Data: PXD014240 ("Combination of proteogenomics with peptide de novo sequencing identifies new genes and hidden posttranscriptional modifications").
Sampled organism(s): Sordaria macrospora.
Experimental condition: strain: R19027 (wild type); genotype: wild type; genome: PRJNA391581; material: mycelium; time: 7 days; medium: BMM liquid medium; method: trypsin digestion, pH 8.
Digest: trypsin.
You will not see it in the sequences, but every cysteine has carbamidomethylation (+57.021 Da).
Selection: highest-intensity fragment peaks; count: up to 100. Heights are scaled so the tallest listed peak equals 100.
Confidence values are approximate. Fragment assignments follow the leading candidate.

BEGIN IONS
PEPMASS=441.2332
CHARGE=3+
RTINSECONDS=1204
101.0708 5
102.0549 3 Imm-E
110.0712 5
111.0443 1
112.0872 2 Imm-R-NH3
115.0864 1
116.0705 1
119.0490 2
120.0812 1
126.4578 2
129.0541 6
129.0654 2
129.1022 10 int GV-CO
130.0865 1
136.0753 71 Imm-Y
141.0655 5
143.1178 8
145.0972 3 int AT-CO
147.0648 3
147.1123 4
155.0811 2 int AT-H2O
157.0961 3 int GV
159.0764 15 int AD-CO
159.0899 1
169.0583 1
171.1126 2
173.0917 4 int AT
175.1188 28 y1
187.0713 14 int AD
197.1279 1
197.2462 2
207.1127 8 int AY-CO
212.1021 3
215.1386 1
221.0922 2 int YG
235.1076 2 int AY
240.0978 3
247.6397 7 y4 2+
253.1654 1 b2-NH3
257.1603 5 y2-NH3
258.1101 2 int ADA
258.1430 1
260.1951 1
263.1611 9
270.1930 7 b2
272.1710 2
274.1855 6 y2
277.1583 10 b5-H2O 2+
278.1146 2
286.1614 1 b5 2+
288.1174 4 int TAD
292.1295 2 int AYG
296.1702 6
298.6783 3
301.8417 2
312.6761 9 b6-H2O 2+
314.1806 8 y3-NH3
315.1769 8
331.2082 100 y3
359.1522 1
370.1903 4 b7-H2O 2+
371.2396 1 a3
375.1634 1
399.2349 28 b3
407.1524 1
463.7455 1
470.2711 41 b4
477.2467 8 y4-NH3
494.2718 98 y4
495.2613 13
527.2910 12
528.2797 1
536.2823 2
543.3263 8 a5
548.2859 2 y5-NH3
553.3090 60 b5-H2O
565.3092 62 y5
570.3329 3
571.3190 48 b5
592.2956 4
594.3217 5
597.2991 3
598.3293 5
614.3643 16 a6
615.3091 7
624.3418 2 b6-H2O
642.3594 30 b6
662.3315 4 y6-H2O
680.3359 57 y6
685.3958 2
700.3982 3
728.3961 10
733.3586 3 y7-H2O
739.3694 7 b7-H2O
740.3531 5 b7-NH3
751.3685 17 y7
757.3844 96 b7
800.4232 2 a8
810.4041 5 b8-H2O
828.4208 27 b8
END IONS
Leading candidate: RLEATADAYGVR (very high)
Elemental formula: C56H92N18O19
Explained intensity: 85%
Bonds covered: 10 of 11
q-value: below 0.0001
From protein: Zn(2)-C6 fungal-type domain-containing protein (SMACR_01695, A0A8S9A1X3)
Organism: Sordaria macrospora
Residues the ladder does not order: R1-L2